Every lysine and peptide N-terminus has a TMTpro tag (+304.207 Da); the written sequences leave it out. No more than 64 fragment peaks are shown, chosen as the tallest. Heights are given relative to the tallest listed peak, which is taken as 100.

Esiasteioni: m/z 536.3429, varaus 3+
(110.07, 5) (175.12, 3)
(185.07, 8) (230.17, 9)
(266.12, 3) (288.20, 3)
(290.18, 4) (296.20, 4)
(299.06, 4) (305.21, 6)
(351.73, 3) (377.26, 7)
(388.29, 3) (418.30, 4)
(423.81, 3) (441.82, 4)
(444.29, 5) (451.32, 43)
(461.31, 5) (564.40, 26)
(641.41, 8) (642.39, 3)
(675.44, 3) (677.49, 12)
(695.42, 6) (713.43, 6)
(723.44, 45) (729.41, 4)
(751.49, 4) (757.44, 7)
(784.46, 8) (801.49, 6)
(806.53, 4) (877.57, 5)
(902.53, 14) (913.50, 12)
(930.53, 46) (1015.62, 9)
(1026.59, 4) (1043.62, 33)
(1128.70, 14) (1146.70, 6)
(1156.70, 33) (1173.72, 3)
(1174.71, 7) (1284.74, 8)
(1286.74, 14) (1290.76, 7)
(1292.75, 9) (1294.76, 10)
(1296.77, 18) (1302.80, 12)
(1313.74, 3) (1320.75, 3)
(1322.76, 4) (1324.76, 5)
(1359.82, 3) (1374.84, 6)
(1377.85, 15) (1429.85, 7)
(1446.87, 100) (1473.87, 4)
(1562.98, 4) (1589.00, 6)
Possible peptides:
1. RPTAAELLK (secure, 99%)
PTMs: only the fixed ones | Molecular formula: C60[13C]14H129N15[15N]4O19 | Backbone bonds with an ion: 6 of 8 | Organism: Mus musculus | Neutral mass: 1606.007 Da | Stretches of unproven order: P2-A4
Fragment ions:
- y1, 451.32
- y2, 564.40
- y3, 677.49
- y4, 806.53
- y5, 877.57
- y8, 1146.70
- b1, 461.31
- b5, 801.49
- b6, 930.53
- b7, 1043.62
- b8, 1156.70
- y8-H2O, 1128.70
- b3-H2O, 641.41
- b3-NH3, 642.39
- b4-NH3, 713.43
- b5-NH3, 784.46
- b6-NH3, 913.50
- b7-NH3, 1026.59
- a6, 902.53
- a7, 1015.62
- cleaved tag, 305.21

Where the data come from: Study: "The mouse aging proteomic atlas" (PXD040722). Species of origin: Mus musculus. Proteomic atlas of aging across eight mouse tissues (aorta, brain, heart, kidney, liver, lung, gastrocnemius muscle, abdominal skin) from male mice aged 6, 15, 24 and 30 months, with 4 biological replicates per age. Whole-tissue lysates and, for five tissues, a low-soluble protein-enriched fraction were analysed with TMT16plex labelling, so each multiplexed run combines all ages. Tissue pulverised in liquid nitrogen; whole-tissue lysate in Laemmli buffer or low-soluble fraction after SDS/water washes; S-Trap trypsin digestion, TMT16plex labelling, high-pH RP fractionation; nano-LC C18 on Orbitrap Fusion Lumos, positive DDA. Sample conditions: strain: C57BL/6J; genotype: wild type; mixed in run: ages 6, 15, 24 and 30 months. Enzymatic digestion was performed using trypsin. The measurements were made on Orbitrap Fusion Lumos.